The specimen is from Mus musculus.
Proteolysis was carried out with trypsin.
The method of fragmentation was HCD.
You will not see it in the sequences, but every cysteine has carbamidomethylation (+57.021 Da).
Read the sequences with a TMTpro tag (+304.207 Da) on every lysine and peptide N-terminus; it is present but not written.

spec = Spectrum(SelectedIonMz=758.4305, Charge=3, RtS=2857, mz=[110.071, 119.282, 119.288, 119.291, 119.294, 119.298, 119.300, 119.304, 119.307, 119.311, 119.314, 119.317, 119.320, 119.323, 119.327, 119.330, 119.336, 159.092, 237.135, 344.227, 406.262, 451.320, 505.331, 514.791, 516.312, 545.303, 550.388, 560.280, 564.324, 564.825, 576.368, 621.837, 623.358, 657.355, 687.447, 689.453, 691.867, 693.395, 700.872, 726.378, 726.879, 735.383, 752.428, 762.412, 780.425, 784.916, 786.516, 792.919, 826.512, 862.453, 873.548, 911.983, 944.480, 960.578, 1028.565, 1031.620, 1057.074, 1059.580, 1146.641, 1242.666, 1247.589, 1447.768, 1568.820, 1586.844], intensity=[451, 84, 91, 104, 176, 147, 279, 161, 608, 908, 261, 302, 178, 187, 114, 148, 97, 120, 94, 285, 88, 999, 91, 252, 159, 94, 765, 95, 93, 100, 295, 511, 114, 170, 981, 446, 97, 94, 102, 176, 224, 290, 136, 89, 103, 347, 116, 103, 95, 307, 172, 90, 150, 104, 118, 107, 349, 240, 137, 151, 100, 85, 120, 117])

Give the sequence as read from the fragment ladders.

The precursor is at m/z 758.4305, its charge is 3+, and its neutral mass is 2272.270 Da.

The y series is read from the C-terminus and starts from water plus a proton (19.018):
y1 451.320: +432.302 = K(+304.21)
y2 550.388: +99.068 = V
y3 687.447: +137.059 = H
y4 786.516: +99.069 = V
y5 873.548: +87.032 = S
y6 960.578: +87.030 = S
y7 1031.620: +71.042 = A
y8 1146.641: +115.021 = D
y 1447.768: +301.127 = a gap that this step does not resolve
The last y ion falls 825.51 short of MH+, which corresponds to a gap that this step does not resolve

From a start of one proton (1.007), the b ions read from the N-terminal end:
b1 406.262: +405.255 = T with the terminal +304.21
b2 505.331: +99.069 = V
b3 576.368: +71.037 = A
b4 689.453: +113.085 = L/I
b5 826.512: +137.059 = H
b7 1028.565: +202.053 = a gap, perhaps D + S
b9 1242.666: +214.101 = a gap, perhaps D + V
b 1586.844: +344.178 = a gap that this step does not resolve
Delta mass, final b ion to full peptide (MH+ minus water): 668.42 = a gap that this step does not resolve

Joining the ladders at b 1028.565 and y 1146.641: 99.08 = V

Reading, N- to C-terminus: TVALH(202.053 Da)VDASSVHVK (unresolved stretches are given as masses). Each L may be isoleucine.

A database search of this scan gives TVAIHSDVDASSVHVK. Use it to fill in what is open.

The gap of 202.053 is SD, calculated 202.059.
The peptide's calculated mass is 2272.267 Da.

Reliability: near certain
What each peak is: immonium H (110.071); int(VH) (237.135); y3 2+ (344.227); b1 (406.262); y1 (451.320); b2 (505.331); b7 2+ (514.791); y7 2+ (516.312); y2 (550.388); b8 2+ (564.324); y8-H2O 2+ (564.825); b3 (576.368); b9 2+ (621.837); y9 2+ (623.358); b10 2+ (657.355); y3 (687.447); b4 (689.453); b11-H2O 2+ (691.867); b11 2+ (700.872); b12-H2O 2+ (735.383); p-H2O 3+ (752.428); b13-H2O 2+ (784.916); y4 (786.516); y12 2+ (792.919); b5 (826.512); b14 2+ (862.453); y5 (873.548); b15 2+ (911.983); y6 (960.578); b7 (1028.565); y7 (1031.620); y8 (1146.641); b9 (1242.666); y11 (1447.768); b13-H2O (1568.820); b13 (1586.844)